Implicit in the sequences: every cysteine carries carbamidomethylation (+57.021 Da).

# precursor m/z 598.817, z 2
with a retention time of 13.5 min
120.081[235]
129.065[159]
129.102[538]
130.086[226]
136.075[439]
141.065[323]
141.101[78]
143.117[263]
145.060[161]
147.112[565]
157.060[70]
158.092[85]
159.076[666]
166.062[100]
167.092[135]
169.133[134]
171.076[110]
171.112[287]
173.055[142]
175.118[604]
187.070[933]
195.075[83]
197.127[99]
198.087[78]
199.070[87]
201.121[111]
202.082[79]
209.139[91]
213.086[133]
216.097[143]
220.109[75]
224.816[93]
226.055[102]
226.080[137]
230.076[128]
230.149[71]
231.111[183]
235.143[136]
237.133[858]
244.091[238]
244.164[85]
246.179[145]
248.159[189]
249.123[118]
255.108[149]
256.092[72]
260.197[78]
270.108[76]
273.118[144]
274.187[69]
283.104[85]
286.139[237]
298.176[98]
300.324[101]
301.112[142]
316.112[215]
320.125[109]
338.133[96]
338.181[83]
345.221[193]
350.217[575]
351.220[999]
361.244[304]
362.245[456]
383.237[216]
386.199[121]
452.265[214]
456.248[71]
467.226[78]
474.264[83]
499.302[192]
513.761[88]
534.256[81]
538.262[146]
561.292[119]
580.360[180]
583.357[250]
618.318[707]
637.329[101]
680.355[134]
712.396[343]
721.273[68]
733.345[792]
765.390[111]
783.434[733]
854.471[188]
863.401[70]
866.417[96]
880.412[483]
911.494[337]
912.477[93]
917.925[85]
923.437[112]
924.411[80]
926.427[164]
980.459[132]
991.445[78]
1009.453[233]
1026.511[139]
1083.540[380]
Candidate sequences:
- LGDGAAESLHVK (99%)
Mods: none | Theoretical neutral mass: 1195.6197 Da | Matched intensity: 29% | Cleavages seen: 10 of 11 | Observed mass: 1195.619 Da | Residues whose order the peaks leave open: S8-L9
Explained peaks: y_1-H2O at 129.102; y_1-NH3 at 130.086; a_2 at 143.117; y_1 at 147.112; b_2 at 171.112; int(GDG) at 230.076; int(DGA) at 244.091; y_2 at 246.179; b_3 at 286.139; int(GDGA) at 301.112; int(SLH) at 338.181; int(LHV) at 350.217; y_3 at 383.237; y_9++ at 456.248; b_6-H2O at 467.226; y_10++ at 513.761; y_5 at 583.357; y_6 at 712.396; y_7 at 783.434; y_8 at 854.471; y_9 at 911.494; y_10 at 1026.511; y_11 at 1083.540

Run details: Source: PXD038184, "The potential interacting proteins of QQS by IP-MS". The origin of the sample is Arabidopsis thaliana. Sample conditions: material: anthers; time: flower stage 12-15; extract: immunoprecipitate. The protease used was trypsin. Data were collected with HCD fragmentation on LTQ.